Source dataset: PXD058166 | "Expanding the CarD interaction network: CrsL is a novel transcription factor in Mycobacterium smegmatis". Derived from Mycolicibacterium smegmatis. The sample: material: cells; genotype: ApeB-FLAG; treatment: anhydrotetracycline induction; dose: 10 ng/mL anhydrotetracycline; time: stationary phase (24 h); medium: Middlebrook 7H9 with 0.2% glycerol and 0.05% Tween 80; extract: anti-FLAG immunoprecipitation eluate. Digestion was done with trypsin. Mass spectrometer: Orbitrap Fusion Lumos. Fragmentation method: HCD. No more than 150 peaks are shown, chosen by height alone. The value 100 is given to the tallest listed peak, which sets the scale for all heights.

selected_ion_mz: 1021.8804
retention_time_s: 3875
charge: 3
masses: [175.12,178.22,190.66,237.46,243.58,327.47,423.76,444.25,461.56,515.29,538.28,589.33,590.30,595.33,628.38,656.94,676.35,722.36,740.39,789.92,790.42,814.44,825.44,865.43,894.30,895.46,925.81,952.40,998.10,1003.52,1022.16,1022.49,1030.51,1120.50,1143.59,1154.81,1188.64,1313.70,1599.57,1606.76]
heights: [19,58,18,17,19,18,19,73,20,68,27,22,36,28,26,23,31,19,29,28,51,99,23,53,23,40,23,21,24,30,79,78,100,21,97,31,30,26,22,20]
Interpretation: TTHHLFQPLLYQVATGIISEGEIAPATR [almost certain, 99%]
Modified residues: none
Theoretical neutral mass: 3062.6189 Da
Species: Mycolicibacterium smegmatis
Residues whose order the peaks leave open: T1-L5, F6-Q7, P8-L9, G16-I17, S19-E20, G21-E22, P25-T27
Peaks accounted for: y10 = 1030.51, y8 = 814.44, y11 = 1143.59, y4 = 444.25, y5 = 515.29, b7 = 865.43, b13^2 iso1 = 790.42, b16-H2O^2 = 895.46, b5 = 590.30, b11^2 = 676.35, b10 = 1188.64, b12^2 = 740.39, b13^2 = 789.92, b9^2 = 538.28, y13 = 1313.70, y6 = 628.38, b14^2 = 825.44, y1 = 175.12